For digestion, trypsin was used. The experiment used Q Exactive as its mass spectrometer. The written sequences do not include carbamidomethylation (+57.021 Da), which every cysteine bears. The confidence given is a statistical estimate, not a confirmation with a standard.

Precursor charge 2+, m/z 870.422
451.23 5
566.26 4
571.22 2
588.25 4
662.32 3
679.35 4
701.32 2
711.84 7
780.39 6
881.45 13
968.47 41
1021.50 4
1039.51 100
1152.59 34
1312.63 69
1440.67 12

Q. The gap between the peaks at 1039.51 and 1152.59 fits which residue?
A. Between the peaks lies a gap of 113.08, matching leucine or isoleucine (L/I), for which the residue mass is 113.08.

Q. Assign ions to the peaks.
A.
- 451.23: y3
- 566.26: y4
- 679.35: y5
- 780.39: y6
- 881.45: y7
- 968.47: y8
- 1039.51: y9
- 1152.59: y10
- 1312.63: y11
- 1440.67: y12
- 588.25: b5
- 701.32: b6
- 662.32: y5-NH3
- 1021.50: y9-H2O
- 711.84: y12-H2O^2+
- 571.22: b5-NH3

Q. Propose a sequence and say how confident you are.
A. GELQCIASTTLDEFR (very strong)

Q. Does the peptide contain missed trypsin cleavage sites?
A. There are none.